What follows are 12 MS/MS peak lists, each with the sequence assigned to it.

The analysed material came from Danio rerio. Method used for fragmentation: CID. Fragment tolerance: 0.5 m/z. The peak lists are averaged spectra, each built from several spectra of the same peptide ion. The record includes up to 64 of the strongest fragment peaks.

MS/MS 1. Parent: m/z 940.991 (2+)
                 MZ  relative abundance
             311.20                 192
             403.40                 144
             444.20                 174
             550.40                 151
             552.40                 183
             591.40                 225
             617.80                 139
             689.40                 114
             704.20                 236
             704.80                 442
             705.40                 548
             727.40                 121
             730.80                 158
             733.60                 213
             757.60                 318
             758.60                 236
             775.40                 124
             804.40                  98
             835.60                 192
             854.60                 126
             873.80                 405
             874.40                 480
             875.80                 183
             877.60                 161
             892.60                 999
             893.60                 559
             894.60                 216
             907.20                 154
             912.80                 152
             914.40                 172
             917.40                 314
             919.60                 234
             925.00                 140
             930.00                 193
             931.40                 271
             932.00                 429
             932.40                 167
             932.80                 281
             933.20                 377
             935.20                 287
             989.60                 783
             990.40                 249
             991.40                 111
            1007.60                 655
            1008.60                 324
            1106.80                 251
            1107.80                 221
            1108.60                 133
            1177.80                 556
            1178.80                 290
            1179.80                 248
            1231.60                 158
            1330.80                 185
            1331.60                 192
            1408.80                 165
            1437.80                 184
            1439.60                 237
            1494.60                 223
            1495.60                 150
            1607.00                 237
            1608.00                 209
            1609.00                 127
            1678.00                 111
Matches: {"KEADFLAVDGGQVYIAGK": "99%"}
Assigned peaks: 311.20 -> b3-H2O, 444.20 -> b4, 552.40 -> b11^2, 591.40 -> b5, 757.60 -> b7-H2O, 775.40 -> b7, 835.60 -> y8, 874.40 -> b8, 892.60 -> y9, 893.60 -> y9 isotope, 932.00 -> precursor-H2O^2, 989.60 -> b9, 990.40 -> b9 isotope, 1007.60 -> y10, 1008.60 -> y10 isotope, 1106.80 -> y11, 1107.80 -> y11 isotope, 1177.80 -> y12, 1178.80 -> y12 isotope, 1231.60 -> b12, 1330.80 -> b13, 1437.80 -> y14, 1607.00 -> b15, 1608.00 -> b15 isotope, 1678.00 -> b16

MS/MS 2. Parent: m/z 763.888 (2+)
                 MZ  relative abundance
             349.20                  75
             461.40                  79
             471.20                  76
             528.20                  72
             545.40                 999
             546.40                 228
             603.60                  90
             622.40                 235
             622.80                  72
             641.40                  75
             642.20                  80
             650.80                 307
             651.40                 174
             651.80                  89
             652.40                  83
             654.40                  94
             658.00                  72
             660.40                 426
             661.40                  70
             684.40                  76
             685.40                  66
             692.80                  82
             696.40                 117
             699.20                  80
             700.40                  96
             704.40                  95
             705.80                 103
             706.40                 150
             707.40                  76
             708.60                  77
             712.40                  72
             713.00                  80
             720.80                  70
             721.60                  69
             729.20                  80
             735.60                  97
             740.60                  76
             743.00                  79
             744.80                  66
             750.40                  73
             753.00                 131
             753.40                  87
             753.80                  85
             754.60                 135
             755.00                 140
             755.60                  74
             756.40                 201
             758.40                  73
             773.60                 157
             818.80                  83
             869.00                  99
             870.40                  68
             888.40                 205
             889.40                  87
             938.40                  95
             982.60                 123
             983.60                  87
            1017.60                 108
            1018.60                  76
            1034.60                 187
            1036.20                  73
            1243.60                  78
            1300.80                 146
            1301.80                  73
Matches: {"LIGPEEDIDPVSSR": "99%"}
Assigned peaks: 349.20 -> y3, 545.40 -> y5, 546.40 -> y5 isotope, 622.40 -> y11^2 or b6-NH3, 650.80 -> y12^2, 660.40 -> y6, 661.40 -> y6 isotope, 754.60 -> b7, 755.00 -> precursor-H2O^2, 756.40 -> y7-NH3, 773.60 -> y7, 870.40 -> y8-H2O, 888.40 -> y8, 889.40 -> y8 isotope, 982.60 -> b9, 983.60 -> b9 isotope, 1017.60 -> y9, 1018.60 -> y9 isotope, 1243.60 -> y11, 1300.80 -> y12, 1301.80 -> y12 isotope

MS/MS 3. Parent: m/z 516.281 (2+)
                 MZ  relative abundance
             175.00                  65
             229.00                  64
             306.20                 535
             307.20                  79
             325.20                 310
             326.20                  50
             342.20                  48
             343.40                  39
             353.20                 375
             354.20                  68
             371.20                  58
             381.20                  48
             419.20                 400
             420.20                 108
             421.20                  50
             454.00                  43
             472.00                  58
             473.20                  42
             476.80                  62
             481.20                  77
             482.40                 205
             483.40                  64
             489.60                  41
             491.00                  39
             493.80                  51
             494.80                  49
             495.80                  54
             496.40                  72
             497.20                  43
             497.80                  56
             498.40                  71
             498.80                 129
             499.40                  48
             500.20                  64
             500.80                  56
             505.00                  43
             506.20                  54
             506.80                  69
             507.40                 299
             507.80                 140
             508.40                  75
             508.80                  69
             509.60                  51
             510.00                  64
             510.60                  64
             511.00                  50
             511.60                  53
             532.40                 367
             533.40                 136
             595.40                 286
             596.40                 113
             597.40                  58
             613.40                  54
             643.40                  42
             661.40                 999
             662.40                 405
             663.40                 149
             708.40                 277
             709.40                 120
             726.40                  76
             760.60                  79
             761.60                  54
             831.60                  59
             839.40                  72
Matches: {"EAAVELLMR": "99%"}
Assigned peaks: 306.20 -> y2, 353.20 -> b4-H2O, 354.20 -> b4-H2O isotope, 371.20 -> b4, 419.20 -> y3, 420.20 -> y3 isotope, 482.40 -> b5-H2O, 483.40 -> b5-H2O isotope, 500.20 -> b5, 507.40 -> precursor-H2O^2, 532.40 -> y4, 533.40 -> y4 isotope, 595.40 -> b6-H2O, 596.40 -> b6-H2O isotope, 613.40 -> b6, 643.40 -> y5-H2O, 661.40 -> y5, 662.40 -> y5 isotope, 708.40 -> b7-H2O, 709.40 -> b7-H2O isotope, 726.40 -> b7, 831.60 -> y7, 839.40 -> b8-H2O

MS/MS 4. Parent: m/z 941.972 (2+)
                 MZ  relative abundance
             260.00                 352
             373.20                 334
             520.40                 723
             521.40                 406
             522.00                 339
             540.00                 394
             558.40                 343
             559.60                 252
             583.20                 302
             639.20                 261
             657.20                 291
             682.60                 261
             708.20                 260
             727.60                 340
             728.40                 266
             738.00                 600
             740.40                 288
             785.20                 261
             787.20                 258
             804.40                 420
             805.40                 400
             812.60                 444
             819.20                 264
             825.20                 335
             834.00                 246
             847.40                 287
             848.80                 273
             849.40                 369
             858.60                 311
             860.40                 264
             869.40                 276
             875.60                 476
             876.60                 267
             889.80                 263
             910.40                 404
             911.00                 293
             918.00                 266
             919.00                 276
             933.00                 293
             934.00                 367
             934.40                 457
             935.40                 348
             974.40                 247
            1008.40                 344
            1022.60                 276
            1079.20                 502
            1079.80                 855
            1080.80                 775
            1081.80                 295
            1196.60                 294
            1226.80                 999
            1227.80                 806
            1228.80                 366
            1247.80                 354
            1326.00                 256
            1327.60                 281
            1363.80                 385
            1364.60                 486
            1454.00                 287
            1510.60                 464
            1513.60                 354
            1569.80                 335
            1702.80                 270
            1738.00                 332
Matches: {"ADQDQVM[+15.9949]GFQQVFLLK": "99%"}
Assigned peaks: 260.00 -> y2, 373.20 -> y3, 520.40 -> y4, 558.40 -> b5, 639.20 -> b6-H2O, 657.20 -> b6, 727.60 -> y12^2, 785.20 -> y13^2, 787.20 -> b7-NH3, 804.40 -> b7, 849.40 -> y14^2, 875.60 -> y7, 876.60 -> y7 isotope, 933.00 -> precursor-H2O^2, 1008.40 -> b9, 1022.60 -> y8, 1079.80 -> y9, 1226.80 -> y10, 1227.80 -> y10 isotope, 1326.00 -> y11, 1363.80 -> b12, 1454.00 -> y12, 1510.60 -> b13

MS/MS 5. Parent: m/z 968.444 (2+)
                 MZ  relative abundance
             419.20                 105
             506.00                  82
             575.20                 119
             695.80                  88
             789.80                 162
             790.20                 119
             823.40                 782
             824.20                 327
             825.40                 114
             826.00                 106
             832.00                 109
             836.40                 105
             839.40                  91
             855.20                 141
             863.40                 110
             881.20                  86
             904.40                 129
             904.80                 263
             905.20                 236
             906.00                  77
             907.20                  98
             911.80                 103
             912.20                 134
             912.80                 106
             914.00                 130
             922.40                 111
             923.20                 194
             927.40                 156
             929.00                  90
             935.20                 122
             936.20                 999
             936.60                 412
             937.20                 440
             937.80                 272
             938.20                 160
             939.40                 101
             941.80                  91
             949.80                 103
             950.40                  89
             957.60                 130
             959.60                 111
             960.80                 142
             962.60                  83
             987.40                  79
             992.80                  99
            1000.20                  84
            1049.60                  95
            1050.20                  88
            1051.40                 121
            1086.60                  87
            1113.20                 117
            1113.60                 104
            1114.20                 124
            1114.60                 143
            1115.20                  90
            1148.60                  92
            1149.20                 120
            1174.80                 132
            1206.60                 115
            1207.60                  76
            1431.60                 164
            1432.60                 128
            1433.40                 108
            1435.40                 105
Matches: {"LPM[+15.9949]M[+15.9949]PEGPEVPFC[+57.0215]PFR": "99%"}
Assigned peaks: 419.20 -> y3, 789.80 -> y13^2, 823.40 -> y6, 863.40 -> y14^2, 904.40 -> y7-H2O, 911.80 -> y15^2, 922.40 -> y7, 959.60 -> precursor-H2O^2, 1051.40 -> y8, 1113.60 -> b10, 1148.60 -> y9, 1431.60 -> y12, 1432.60 -> y12 isotope

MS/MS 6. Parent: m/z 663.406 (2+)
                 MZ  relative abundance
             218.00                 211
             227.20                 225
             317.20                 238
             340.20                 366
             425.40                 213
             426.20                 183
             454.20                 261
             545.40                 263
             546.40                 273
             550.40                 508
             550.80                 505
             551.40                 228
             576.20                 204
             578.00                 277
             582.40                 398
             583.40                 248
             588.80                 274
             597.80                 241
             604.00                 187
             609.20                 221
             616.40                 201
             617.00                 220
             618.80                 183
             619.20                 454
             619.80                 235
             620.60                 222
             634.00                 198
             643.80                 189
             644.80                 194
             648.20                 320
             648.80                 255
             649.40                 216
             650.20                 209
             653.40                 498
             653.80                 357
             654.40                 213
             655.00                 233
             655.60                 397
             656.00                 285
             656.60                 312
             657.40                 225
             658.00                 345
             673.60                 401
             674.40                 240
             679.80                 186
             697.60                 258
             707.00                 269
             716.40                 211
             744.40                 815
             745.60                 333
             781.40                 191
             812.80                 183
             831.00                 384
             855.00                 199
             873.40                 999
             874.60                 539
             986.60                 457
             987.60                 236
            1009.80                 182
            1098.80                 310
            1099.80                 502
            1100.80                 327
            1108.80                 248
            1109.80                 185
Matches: {"LILLEAQDLVAK": "99%"}
Assigned peaks: 218.00 -> y2, 227.20 -> b2, 317.20 -> y3, 340.20 -> b3, 425.40 -> a4, 545.40 -> y5, 550.40 -> y10^2, 582.40 -> b5, 653.40 -> b6, 673.60 -> y6, 744.40 -> y7, 745.60 -> y7 isotope, 781.40 -> b7, 873.40 -> y8, 874.60 -> y8 isotope, 986.60 -> y9, 987.60 -> y9 isotope, 1009.80 -> b9, 1099.80 -> y10, 1100.80 -> y10 isotope, 1108.80 -> b10, 1109.80 -> b10 isotope

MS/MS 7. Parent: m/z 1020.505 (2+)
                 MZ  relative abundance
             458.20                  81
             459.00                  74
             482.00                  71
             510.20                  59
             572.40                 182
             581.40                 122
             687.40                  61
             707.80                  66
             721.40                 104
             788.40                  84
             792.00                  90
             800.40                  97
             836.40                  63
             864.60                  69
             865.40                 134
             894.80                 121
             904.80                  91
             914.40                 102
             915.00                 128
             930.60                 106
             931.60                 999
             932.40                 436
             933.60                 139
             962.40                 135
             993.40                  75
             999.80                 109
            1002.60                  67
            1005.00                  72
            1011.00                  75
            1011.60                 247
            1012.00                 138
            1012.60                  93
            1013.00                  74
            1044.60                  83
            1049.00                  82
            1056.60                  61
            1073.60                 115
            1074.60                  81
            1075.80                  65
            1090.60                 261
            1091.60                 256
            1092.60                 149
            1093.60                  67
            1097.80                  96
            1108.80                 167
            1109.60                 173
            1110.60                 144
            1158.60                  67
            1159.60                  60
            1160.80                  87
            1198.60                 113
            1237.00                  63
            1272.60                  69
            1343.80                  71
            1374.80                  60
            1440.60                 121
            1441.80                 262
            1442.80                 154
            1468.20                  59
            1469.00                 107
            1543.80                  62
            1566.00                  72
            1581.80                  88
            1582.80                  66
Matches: {"LVVEGTPADNIPFDNPDAR": "99%"}
Assigned peaks: 458.20 -> y4, 572.40 -> y5, 581.40 -> b6-H2O, 687.40 -> y6, 721.40 -> y13^2, 800.40 -> y15^2, 864.60 -> b9-H2O, 914.40 -> y17^2 or y8-NH3, 931.60 -> y8, 932.40 -> y8 isotope, 1011.60 -> precursor-H2O^2, 1044.60 -> y9, 1109.60 -> b11, 1110.60 -> b11 isotope, 1158.60 -> y10, 1159.60 -> y10 isotope, 1441.80 -> y13, 1442.80 -> y13 isotope, 1469.00 -> b14, 1566.00 -> b15-NH3, 1581.80 -> y15-H2O

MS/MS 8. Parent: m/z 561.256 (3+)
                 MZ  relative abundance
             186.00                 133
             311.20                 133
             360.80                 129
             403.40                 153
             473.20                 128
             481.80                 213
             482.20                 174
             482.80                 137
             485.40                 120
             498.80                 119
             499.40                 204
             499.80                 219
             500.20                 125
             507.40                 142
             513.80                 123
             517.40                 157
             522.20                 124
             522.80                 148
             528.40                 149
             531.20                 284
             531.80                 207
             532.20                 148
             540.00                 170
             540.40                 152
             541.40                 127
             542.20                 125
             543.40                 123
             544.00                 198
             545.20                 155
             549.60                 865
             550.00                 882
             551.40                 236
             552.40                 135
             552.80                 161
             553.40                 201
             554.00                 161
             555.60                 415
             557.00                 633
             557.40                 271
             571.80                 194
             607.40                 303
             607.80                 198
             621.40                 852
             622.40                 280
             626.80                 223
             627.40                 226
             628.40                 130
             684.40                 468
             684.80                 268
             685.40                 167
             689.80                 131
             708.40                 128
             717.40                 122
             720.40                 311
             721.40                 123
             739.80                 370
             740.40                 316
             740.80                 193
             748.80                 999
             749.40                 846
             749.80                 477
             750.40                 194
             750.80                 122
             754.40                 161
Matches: {"GQEDM[+15.9949]KEQVAM[+15.9949]VER": "99%"}
Assigned peaks: 186.00 -> b2, 403.40 -> y3, 481.80 -> b8^2, 531.20 -> b9^2, 550.00 -> y4, 553.40 -> y9^2, 555.60 -> precursor-H2O^3, 621.40 -> y5, 622.40 -> y5 isotope, 626.80 -> y10^2, 684.40 -> y11^2, 689.80 -> b12^2, 720.40 -> y6, 721.40 -> y6 isotope, 748.80 -> y12^2, 754.40 -> b13^2

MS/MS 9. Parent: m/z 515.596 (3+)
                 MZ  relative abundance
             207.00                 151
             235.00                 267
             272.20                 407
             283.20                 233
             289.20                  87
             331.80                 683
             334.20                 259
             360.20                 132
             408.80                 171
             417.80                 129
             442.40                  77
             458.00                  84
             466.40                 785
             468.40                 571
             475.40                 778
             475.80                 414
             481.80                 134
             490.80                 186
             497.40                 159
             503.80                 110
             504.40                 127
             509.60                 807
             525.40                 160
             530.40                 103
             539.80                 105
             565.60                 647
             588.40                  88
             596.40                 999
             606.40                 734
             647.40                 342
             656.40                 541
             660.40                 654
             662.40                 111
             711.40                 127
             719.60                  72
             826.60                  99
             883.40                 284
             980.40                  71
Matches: {"AYVYVDDGPPPVPR": "99%"}
Assigned peaks: 235.00 -> y4^2 or b2, 272.20 -> y2, 283.20 -> y5^2, 331.80 -> y6^2, 334.20 -> b3, 360.20 -> y7^2, 408.80 -> y8-H2O^2, 417.80 -> y8^2, 442.40 -> b8^2, 468.40 -> y4, 475.40 -> y9^2, 481.80 -> b9-H2O^2, 490.80 -> b9^2, 497.40 -> b4, 509.60 -> precursor-H2O^3, 530.40 -> b10-H2O^2, 596.40 -> b5, 606.40 -> y11^2, 662.40 -> y6, 711.40 -> b6, 719.60 -> y7, 883.40 -> b8, 980.40 -> b9

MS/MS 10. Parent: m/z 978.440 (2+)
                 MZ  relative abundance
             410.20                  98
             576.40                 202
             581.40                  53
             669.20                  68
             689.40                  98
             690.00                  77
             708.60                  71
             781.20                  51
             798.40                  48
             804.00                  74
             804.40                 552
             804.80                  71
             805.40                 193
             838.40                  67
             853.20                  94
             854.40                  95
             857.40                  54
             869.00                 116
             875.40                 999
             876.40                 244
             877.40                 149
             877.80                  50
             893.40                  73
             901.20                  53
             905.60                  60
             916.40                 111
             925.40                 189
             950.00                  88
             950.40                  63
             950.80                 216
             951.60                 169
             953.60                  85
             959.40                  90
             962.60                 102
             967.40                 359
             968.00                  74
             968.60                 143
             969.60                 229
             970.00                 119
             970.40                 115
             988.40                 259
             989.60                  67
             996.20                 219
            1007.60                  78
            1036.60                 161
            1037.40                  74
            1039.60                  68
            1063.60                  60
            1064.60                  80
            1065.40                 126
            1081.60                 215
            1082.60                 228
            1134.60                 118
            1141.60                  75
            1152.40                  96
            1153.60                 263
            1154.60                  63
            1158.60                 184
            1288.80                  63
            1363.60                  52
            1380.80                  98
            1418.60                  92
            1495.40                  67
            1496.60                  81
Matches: {"DMYQMEGLIADLDDQAK": "99%"}
Assigned peaks: 410.20 -> b3, 576.40 -> y5, 669.20 -> b5, 689.40 -> y6, 781.20 -> b6-NH3, 798.40 -> b6, 804.40 -> y7, 838.40 -> b7-NH3, 857.40 -> y8-H2O, 875.40 -> y8, 876.40 -> y8 isotope, 950.40 -> b8-H2O, 969.60 -> precursor-H2O^2, 988.40 -> y9, 989.60 -> y9 isotope, 1063.60 -> b9-H2O, 1064.60 -> b9-NH3, 1081.60 -> b9, 1134.60 -> b10-H2O, 1141.60 -> y11-NH3, 1152.40 -> b10, 1158.60 -> y11, 1363.60 -> b12-NH3, 1380.80 -> b12, 1418.60 -> y13

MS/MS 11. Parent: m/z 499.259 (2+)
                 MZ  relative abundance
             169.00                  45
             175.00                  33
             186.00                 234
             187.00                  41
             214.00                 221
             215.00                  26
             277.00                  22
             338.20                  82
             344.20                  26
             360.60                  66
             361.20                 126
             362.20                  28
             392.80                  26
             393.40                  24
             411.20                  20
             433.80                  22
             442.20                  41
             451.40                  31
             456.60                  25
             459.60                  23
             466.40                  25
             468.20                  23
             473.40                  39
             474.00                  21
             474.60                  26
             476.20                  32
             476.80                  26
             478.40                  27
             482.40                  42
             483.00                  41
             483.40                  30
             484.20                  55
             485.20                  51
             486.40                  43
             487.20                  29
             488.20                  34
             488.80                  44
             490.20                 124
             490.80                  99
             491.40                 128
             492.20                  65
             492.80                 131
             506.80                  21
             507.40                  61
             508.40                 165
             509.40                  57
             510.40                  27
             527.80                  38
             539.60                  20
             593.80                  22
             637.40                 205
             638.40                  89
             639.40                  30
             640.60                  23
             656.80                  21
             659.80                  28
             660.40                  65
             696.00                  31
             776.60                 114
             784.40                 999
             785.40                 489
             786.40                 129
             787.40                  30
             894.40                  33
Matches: {"NVFEGIYR": "99%"}
Assigned peaks: 186.00 -> a2, 214.00 -> b2, 338.20 -> y2, 344.20 -> b3-NH3, 361.20 -> b3, 362.20 -> b3 isotope, 451.40 -> y3, 490.20 -> b4, 508.40 -> y4, 509.40 -> y4 isotope, 637.40 -> y5, 638.40 -> y5 isotope, 660.40 -> b6, 784.40 -> y6, 785.40 -> y6 isotope

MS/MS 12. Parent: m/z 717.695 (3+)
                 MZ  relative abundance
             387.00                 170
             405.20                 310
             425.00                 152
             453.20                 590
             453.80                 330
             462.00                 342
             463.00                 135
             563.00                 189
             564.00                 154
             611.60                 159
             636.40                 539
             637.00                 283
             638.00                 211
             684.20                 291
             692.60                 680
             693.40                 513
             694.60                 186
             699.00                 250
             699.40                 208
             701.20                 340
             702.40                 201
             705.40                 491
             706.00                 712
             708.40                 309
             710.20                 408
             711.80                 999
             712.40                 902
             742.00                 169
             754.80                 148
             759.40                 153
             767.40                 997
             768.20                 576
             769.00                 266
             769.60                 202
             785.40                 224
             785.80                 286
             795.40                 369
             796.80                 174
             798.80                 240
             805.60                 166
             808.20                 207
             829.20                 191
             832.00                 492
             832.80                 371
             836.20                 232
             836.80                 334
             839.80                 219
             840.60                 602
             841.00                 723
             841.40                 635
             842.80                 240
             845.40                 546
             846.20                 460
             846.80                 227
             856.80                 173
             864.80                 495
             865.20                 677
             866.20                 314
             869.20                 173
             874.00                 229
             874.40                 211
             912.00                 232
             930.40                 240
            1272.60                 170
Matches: {"EELVATDTAIDILGFTGEEK": "90%"}
Assigned peaks: 387.00 -> y3-H2O, 405.20 -> y3, 462.00 -> y4, 463.00 -> y4 isotope, 563.00 -> y5, 611.60 -> y11^2, 636.40 -> b12^2, 692.60 -> b13^2, 710.20 -> y6, 711.80 -> precursor-H2O^3, 754.80 -> y14^2, 767.40 -> y7, 785.80 -> b15-H2O^2, 795.40 -> b15^2, 805.60 -> y15^2, 841.00 -> y16^2, 845.40 -> b16^2, 864.80 -> b17-H2O^2, 874.00 -> b17^2, 930.40 -> b9